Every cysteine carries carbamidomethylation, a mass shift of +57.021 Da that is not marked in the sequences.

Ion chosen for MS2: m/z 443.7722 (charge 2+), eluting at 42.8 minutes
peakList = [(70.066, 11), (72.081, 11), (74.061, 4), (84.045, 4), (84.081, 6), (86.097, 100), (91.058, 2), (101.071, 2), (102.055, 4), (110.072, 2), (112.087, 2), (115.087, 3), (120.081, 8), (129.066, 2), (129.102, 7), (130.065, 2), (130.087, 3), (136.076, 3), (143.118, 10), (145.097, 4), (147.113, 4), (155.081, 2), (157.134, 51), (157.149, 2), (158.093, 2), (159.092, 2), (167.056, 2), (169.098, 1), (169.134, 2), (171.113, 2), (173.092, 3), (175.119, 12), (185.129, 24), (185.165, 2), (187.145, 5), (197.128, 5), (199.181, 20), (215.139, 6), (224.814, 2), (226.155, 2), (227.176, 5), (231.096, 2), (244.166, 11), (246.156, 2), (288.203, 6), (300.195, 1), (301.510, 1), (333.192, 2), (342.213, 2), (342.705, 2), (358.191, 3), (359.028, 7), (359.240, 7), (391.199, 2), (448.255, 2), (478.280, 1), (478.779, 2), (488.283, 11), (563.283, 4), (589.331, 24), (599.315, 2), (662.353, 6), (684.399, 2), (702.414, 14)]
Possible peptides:
1. ALLTELAR [0.99]
Elemental formula: C39H71N11O12
Bond coverage: 6 of 7
Source protein: GNAT family N-acetyltransferase (OGH68_16565, A0ABY6I7G1)
Position in protein: 98-105
Species: Streptomyces peucetius
Assignments:
  74.06 Imm-T
  84.05 Imm-E-H2O
  86.10 Imm-L/I
  102.06 Imm-E
  112.09 Imm-R-NH3
  157.13 a2
  158.09 y1-NH3
  175.12 y1
  185.13 b2
  187.15 internal-LT-CO
  197.13 internal-LT-H2O
  199.18 internal-LL-CO
  215.14 internal-LT
  227.18 internal-LL
  231.10 internal-TE
  246.16 y2
  342.21 y3-NH3
  342.71 y6-H2O 2+
  359.24 y3
  488.28 y4
  589.33 y5
  684.40 y6-H2O
  702.41 y6

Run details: Species sampled: Streptomyces peucetius subsp. caesius. The peptides come from proteins digested with trypsin. The peptide ions were fragmented by HCD; the mass spectrometer was Q Exactive HF.